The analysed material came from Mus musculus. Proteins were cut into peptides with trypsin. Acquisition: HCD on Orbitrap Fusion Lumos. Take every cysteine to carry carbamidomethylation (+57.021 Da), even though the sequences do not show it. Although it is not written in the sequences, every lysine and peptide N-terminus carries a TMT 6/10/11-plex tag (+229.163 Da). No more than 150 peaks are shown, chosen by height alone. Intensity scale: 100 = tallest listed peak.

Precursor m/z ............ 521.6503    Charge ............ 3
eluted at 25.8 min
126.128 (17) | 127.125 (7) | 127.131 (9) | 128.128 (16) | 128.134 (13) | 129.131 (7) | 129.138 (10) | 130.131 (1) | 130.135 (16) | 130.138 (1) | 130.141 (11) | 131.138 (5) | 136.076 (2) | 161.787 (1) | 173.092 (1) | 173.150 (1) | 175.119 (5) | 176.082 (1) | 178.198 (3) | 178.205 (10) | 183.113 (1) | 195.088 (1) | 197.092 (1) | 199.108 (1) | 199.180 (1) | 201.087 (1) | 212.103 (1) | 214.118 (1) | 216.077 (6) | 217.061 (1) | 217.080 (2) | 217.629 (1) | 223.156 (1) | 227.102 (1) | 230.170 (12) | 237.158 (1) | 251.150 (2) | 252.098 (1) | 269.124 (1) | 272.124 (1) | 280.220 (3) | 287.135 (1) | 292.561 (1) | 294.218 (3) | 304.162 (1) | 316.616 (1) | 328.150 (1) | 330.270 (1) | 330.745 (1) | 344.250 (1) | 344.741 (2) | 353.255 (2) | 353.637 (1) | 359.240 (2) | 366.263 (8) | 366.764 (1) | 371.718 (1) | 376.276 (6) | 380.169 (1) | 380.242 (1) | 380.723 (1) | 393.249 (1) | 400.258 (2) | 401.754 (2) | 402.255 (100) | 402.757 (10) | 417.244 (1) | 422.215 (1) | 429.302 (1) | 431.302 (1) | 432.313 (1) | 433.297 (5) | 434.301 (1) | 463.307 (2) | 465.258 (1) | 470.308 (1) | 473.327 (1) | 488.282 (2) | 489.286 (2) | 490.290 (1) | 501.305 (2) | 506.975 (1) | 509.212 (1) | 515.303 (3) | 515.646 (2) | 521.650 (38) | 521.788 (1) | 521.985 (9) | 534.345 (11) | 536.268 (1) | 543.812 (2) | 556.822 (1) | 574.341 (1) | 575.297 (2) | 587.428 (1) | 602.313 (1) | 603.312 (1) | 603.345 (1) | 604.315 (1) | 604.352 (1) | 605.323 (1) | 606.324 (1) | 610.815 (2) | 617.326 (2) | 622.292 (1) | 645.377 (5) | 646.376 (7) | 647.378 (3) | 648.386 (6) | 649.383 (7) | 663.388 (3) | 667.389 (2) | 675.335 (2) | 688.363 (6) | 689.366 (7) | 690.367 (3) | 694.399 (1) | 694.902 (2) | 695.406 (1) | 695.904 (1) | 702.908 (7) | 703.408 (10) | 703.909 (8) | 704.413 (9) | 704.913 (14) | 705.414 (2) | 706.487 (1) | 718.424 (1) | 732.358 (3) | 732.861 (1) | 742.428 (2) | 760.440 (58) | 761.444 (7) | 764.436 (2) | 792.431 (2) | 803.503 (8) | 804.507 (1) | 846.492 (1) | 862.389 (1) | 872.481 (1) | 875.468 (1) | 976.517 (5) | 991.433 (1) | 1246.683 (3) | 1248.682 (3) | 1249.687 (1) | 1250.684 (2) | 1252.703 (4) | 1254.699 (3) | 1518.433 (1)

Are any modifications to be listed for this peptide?
No modifications to list.

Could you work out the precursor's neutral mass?
Applying (m/z − 1.00728) × 3 yields 1561.929 Da.

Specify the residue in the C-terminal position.
Lysine (K)

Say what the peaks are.
* 402.255 = b3++
* 760.440 = y5+
* 521.650 = precursor+++
* 126.128 = reporter ion
* 128.128 = reporter ion
* 130.135 = reporter ion
* 128.134 = reporter ion
* 230.170 = whole tag
* 130.141 = reporter ion
* 534.345 = y3+
* 402.757 = b3++ 13C
* 129.138 = reporter ion
* 127.131 = reporter ion
* 521.985 = precursor+++ 13C
* 803.503 = b3+
* 761.444 = y5+ 13C
* 129.131 = reporter ion
* 127.125 = reporter ion
* 376.276 = y1+
* 433.297 = y2+
* 131.138 = reporter ion
* 645.377 = y4-H2O+
* 976.517 = y7+
* 663.388 = y4+
* 515.303 = b5++
* 294.218 = b1++
* 515.646 = precursor-H2O+++
* 217.080 = int(TD)
* 344.741 = b2++
* 742.428 = y5-H2O+
* 393.249 = b3-H2O++
* 587.428 = b1+
* 875.468 = y6+
* 380.723 = y5++
* 434.301 = y2+ 13C
* 130.138 = reporter ion
* 371.718 = y5-H2O++
* 804.507 = b3+ 13C
* 328.150 = int(PET)
* 556.822 = b6-H2O++
* 199.108 = int(PE-CO)
* 227.102 = int(PE)
* 130.131 = reporter ion

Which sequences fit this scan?
KTDPETGK
ID confidence: 0.99
Alternatives: none

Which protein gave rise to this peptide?
Glycerol-3-phosphate dehydrogenase, mitochondrial (Gpd2, Q64521), residues 255 to 262.

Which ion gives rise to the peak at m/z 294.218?
Peak at m/z 294.218, assigned b1++: the first residue (K), charge 2+.

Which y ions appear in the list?
y1, y2, y3, y4, y5, y6 and y7.

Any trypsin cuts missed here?
Yes, 1: after K1.